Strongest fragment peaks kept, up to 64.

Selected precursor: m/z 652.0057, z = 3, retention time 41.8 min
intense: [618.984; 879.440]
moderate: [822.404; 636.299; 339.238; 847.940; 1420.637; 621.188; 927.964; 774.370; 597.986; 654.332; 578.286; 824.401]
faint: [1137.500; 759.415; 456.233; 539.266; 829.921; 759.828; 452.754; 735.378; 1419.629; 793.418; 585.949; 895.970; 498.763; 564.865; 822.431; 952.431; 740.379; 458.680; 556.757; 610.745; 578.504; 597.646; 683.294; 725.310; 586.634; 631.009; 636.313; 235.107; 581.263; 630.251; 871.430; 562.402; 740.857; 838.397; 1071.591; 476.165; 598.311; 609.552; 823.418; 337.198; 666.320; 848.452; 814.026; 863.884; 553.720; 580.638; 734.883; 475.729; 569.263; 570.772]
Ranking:
1. VPPIKPNAGEESVM(ox)NLDK | fairly confident, 90%
PTMs: oxidation on M14
Elemental formula: C84H140N22O29S
Explained intensity: 29%
Bonds covered: 8 of 17
Protein: Succinate dehydrogenase [ubiquinone] flavoprotein subunit, mitochondrial (SDHA, P31040)
Residues: 481-498
Order taken from the database: P3-I4, P6-A8, G9-E11, M14-K18
Peak labels:
| m/z | ion |
|---|---|
| 339.238 | int(PIK) |
| 569.263 | y10++ |
| 636.299 | y5 |
| 735.378 | y6 |
| 774.370 | y14++ |
| 822.404 | y7 |
| 879.440 | y16++ |
| 895.970 | y17-CH4SO++ |
| 927.964 | y17++ |
| 1137.500 | y10 |
| 1419.629 | y13 |

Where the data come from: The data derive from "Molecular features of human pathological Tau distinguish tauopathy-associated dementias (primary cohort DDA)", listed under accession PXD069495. Species: Homo sapiens. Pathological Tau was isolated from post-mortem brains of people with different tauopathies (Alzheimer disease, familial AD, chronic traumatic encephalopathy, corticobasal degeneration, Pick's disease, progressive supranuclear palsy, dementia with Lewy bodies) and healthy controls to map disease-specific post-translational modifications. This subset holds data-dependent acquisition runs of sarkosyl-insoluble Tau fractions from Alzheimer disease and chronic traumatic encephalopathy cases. Digested with trypsin. Spectra were acquired on timsTOF Pro.